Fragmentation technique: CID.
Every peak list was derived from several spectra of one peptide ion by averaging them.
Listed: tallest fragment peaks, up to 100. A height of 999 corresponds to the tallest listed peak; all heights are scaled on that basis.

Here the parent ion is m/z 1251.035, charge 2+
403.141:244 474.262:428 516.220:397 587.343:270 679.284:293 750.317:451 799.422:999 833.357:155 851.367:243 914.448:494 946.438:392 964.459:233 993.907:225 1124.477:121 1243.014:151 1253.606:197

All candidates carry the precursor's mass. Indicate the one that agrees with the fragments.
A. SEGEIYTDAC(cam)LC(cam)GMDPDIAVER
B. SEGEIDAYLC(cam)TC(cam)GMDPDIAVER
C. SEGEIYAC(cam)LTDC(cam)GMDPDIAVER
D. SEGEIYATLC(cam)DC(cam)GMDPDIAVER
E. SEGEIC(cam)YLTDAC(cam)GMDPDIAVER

Answer: D

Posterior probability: 99%
Ion assignments: b4 = 403.14, y4 = 474.26, b5 = 516.22, y5 = 587.34, b6 = 679.28, b7 = 750.32, y7 = 799.42, b8-18 = 833.36, b8 = 851.37, y8 = 914.45, b9-18 = 946.44, b9 = 964.46, b10 = 1124.48